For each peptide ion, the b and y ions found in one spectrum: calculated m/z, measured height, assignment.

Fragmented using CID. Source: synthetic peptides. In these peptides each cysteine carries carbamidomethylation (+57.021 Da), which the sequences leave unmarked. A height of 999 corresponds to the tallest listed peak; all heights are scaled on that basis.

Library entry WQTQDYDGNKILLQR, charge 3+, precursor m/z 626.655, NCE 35
x=175.119 y=1 = y1
x=265.176 y=4 = y4^2
x=303.178 y=11 = y2
x=315.145 y=120 = b2
x=321.719 y=6 = y5^2
x=385.766 y=15 = y6^2
x=416.193 y=59 = b3
x=416.262 y=59 = y3
x=442.787 y=15 = y7^2
x=471.298 y=112 = y8^2
x=528.812 y=73 = y9^2
x=529.346 y=109 = y4
x=544.251 y=23 = b4
x=610.343 y=201 = y10^2
x=618.768 y=163 = b10^2
x=642.430 y=73 = y5
x=659.278 y=38 = b5
x=667.857 y=30 = y11^2
x=675.310 y=14 = b11^2
x=731.886 y=128 = y12^2
x=770.525 y=15 = y6
x=782.410 y=999 = y13^2
x=788.394 y=7 = b13^2
x=822.342 y=18 = b6
x=846.439 y=88 = y14^2
x=852.423 y=8 = b14^2
x=884.568 y=4 = y7
x=937.369 y=17 = b7
x=941.589 y=15 = y8
x=994.390 y=7 = b8
x=1056.616 y=5 = y9
x=1108.433 y=3 = b9
x=1219.679 y=7 = y10
x=1236.528 y=1 = b10

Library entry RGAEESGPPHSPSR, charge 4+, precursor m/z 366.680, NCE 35
x=143.087 y=1 = b3^2
x=175.119 y=13 = y1
x=180.106 y=20 = y3^2
x=195.103 y=5 = y5^3
x=207.608 y=56 = b4^2
x=214.130 y=31 = b2
x=223.622 y=72 = y4^2
x=227.454 y=5 = y6^3
x=259.805 y=60 = y7^3
x=262.151 y=19 = y2
x=272.130 y=221 = b5^2
x=278.812 y=79 = y8^3
x=285.167 y=248 = b3
x=292.151 y=43 = y5^2
x=307.823 y=325 = y9^3
x=315.646 y=216 = b6^2
x=340.677 y=55 = y6^2
x=344.156 y=87 = b7^2
x=350.837 y=212 = y10^3
x=359.204 y=162 = y3
x=389.204 y=770 = y7^2
x=401.523 y=5 = b12^3
x=414.210 y=321 = b4
x=417.714 y=621 = y8^2
x=430.534 y=10 = b13^3
x=441.209 y=4 = b9^2
x=446.236 y=79 = y4
x=461.230 y=999 = y9^2
x=509.739 y=6 = b10^2
x=525.752 y=140 = y10^2
x=543.252 y=200 = b5
x=583.295 y=4 = y5
x=601.781 y=1 = b12^2
x=630.284 y=17 = b6
x=687.306 y=11 = b7

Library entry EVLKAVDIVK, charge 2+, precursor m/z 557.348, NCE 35
x=229.118 y=167 = b2
x=246.181 y=109 = y2
x=271.171 y=2 = b5^2
x=287.184 y=2 = y5^2
x=342.202 y=51 = b3
x=359.265 y=541 = y3
x=378.219 y=37 = b7^2
x=386.750 y=150 = y7^2
x=434.761 y=16 = b8^2
x=443.292 y=529 = y8^2
x=470.297 y=48 = b4
x=474.292 y=145 = y4
x=484.295 y=6 = b9^2
x=492.826 y=222 = y9^2
x=541.334 y=58 = b5
x=573.361 y=232 = y5
x=640.403 y=80 = b6
x=644.398 y=999 = y6
x=755.430 y=390 = b7
x=772.493 y=472 = y7
x=868.514 y=143 = b8
x=885.577 y=312 = y8
x=967.582 y=164 = b9
x=984.645 y=5 = y9

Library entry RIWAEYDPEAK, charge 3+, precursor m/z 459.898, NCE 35
x=147.113 y=17 = y1
x=174.100 y=16 = y3^2
x=218.150 y=53 = y2
x=222.626 y=106 = y4^2
x=228.640 y=23 = b3^2
x=264.158 y=108 = b4^2
x=270.192 y=133 = b2
x=280.140 y=112 = y5^2
x=328.679 y=671 = b5^2
x=347.193 y=24 = y3
x=361.671 y=826 = y6^2
x=410.211 y=345 = b6^2
x=426.193 y=147 = y7^2
x=444.245 y=696 = y4
x=456.272 y=11 = b3
x=467.725 y=29 = b7^2
x=516.251 y=16 = b8^2
x=527.309 y=635 = b4
x=554.751 y=23 = y9^2
x=559.272 y=640 = y5
x=580.772 y=63 = b9^2
x=611.293 y=4 = y10^2
x=616.291 y=64 = b10^2
x=656.352 y=999 = b5
x=722.336 y=930 = y6
x=819.415 y=25 = b6
x=851.378 y=64 = y7
x=922.415 y=9 = y8
x=934.442 y=46 = b7
x=1160.537 y=1 = b9

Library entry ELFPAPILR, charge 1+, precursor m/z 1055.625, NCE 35
x=390.202 y=6 = b3
x=401.287 y=9 = y3
x=498.340 y=109 = y4
x=558.292 y=16 = b5
x=569.377 y=28 = y5
x=666.430 y=165 = y6
x=768.429 y=41 = b7
x=813.498 y=90 = y7
x=881.513 y=51 = b8
x=926.582 y=999 = y8

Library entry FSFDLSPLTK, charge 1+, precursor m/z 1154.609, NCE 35
x=361.245 y=27 = y3
x=382.176 y=1 = b3
x=458.297 y=999 = y4
x=497.203 y=57 = b4
x=545.329 y=297 = y5
x=610.287 y=40 = b5
x=658.413 y=382 = y6
x=697.319 y=59 = b6
x=773.440 y=131 = y7
x=794.372 y=57 = b7
x=907.456 y=73 = b8
x=920.509 y=152 = y8
x=1007.541 y=40 = y9
x=1008.504 y=87 = b9

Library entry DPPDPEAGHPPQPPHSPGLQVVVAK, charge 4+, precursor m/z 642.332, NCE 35
x=213.087 y=999 = b2
x=218.150 y=26 = y2
x=310.140 y=175 = b3
x=317.218 y=19 = y3
x=407.263 y=31 = y8^2
x=416.287 y=14 = y4
x=425.167 y=707 = b4
x=443.594 y=4 = y13^3
x=455.790 y=423 = y9^2
x=458.693 y=139 = b9^2
x=486.281 y=80 = y14^3
x=499.306 y=275 = y10^2
x=515.355 y=68 = y5
x=522.219 y=25 = b5
x=523.908 y=73 = b15^3
x=552.918 y=253 = b16^3
x=555.746 y=12 = b11^2
x=585.269 y=558 = b17^3
x=596.669 y=147 = y17^3
x=616.362 y=209 = y12^2
x=619.775 y=49 = b12^2
x=651.262 y=60 = b6
x=664.888 y=336 = y13^2
x=668.302 y=15 = b13^2
x=682.369 y=37 = y20^3
x=717.680 y=109 = b21^3
x=756.498 y=114 = y7
x=777.444 y=183 = y15^2
x=779.321 y=408 = b8
x=783.726 y=36 = b23^3
x=785.358 y=60 = b15^2
x=785.413 y=60 = y23^3
x=813.519 y=70 = y8
x=910.572 y=483 = y9
x=916.380 y=163 = b9
x=923.010 y=95 = y18^2
x=958.529 y=61 = y19^2
x=997.604 y=73 = y10
x=1026.482 y=139 = b20^2
x=1076.016 y=12 = b21^2
x=1110.485 y=6 = b11
x=1129.090 y=4 = y22^2
x=1134.663 y=22 = y11
x=1231.716 y=14 = y12
x=1328.769 y=10 = y13
x=1335.596 y=7 = b13
x=1569.708 y=4 = b15

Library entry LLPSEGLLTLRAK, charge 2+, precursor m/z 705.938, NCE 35
x=218.150 y=2 = y2
x=227.175 y=5 = b2
x=324.228 y=2 = b3
x=351.237 y=1 = y6^2
x=374.251 y=13 = y3
x=407.779 y=1 = y7^2
x=411.260 y=1 = b4
x=436.290 y=2 = y8^2
x=487.335 y=12 = y4
x=500.811 y=9 = y9^2
x=540.303 y=9 = b5
x=544.327 y=5 = y10^2
x=588.383 y=37 = y5
x=592.854 y=999 = y11^2
x=597.324 y=16 = b6
x=597.366 y=16 = b11^2
x=632.885 y=4 = b12^2
x=649.396 y=35 = y12^2
x=701.467 y=10 = y6
x=710.408 y=4 = b7
x=814.551 y=10 = y7
x=823.492 y=8 = b8
x=871.572 y=46 = y8
x=924.540 y=5 = b9
x=1000.615 y=11 = y9
x=1037.624 y=3 = b10
x=1087.647 y=10 = y10
x=1184.700 y=79 = y11
x=1193.725 y=9 = b11
x=1264.762 y=9 = b12